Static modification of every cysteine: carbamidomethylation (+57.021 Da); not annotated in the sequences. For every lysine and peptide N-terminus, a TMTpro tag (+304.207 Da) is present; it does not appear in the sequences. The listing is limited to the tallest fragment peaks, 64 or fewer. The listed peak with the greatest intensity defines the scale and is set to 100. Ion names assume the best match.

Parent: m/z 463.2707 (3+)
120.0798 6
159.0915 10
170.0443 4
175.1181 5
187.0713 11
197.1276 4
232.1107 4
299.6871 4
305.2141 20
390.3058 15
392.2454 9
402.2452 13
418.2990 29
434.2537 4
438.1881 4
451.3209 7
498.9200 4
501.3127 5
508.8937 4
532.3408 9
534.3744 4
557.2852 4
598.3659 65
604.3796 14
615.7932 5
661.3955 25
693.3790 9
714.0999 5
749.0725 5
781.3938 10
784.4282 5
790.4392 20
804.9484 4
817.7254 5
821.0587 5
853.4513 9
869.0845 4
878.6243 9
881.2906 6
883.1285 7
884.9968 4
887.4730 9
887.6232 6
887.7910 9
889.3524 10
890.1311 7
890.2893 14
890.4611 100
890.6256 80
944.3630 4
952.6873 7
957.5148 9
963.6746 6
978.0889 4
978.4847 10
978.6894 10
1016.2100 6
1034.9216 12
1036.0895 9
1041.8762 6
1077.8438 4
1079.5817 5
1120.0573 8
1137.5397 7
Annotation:
W immonium	159.0915
y1	175.1181
y5^2+	299.6871
whole tag	305.2141
a1	390.3058
y3	402.2452
b1	418.2990
y4	501.3127
y5	598.3659
b2	604.3796
b3	661.3955
y7	784.4282
b4	790.4392
Candidate: LWGEPVNLR - 0.99
Modified residues: only the fixed ones
Molecular formula: C58[13C]7H103N15[15N]2O16
Precursor error: -3.0 ppm
Explained intensity: 31%
Cleavages seen: 7 of 8
Order taken from the database: N7-L8

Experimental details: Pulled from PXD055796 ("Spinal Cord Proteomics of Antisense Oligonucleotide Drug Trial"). The origin of the sample is Homo sapiens. Experimental condition: run type: fraction series; material: spinal cord tissue; extract: high-pH reversed-phase peptide fraction; fraction: 05. Digestion protease: trypsin. Instrument = Orbitrap Astral; fragmentation = HCD.